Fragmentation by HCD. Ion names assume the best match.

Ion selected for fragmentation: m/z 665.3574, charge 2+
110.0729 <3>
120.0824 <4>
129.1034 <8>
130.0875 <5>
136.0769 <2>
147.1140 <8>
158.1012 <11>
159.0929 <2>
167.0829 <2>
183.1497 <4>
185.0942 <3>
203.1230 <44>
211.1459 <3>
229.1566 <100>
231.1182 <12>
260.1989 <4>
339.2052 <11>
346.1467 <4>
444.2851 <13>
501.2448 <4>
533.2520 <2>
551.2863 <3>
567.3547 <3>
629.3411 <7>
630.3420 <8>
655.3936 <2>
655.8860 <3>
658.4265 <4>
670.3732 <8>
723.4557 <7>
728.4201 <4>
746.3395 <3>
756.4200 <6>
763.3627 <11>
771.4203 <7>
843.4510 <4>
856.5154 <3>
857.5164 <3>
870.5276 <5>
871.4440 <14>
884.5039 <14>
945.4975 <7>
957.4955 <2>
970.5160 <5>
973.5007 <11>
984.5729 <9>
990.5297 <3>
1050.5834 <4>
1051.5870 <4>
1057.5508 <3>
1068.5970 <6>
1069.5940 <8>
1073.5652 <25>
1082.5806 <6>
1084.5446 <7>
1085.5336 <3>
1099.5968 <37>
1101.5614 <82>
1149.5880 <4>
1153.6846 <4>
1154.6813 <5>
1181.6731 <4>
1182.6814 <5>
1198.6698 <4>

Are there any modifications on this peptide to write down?
Nope.

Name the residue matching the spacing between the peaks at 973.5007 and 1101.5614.
A gap of 128.0607 fits glutamine (Q), residue mass 128.0586.

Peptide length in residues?
It contains 11 residues.

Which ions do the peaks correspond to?
120.0824 (immonium F), 203.1230 (a2), 211.1459 (y2-18), 229.1566 (y2), 231.1182 (b2), 339.2052 (y3-18), 346.1467 (b3), 533.2520 (int. DNFR), 551.2863 (b9^2+), 567.3547 (y5), 723.4557 (y6), 746.3395 (b6-17), 763.3627 (b6), 870.5276 (y7), 973.5007 (b8), 984.5729 (y8), 1073.5652 (a9), 1082.5806 (y9-17), 1084.5446 (b9-17), 1099.5968 (y9), 1101.5614 (b9), 1198.6698 (y10)

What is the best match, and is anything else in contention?
1. MVDNFRPLQPL	99%

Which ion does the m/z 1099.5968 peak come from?
m/z 1099.5968 is y9: the last 9 residues (DNFRPLQPL), charge 1+.

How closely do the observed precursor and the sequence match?
Calculated m/z 665.3528 implies an error of +6.9 ppm.

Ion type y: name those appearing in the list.
y2, y5, y6, y7, y8, y9 and y10.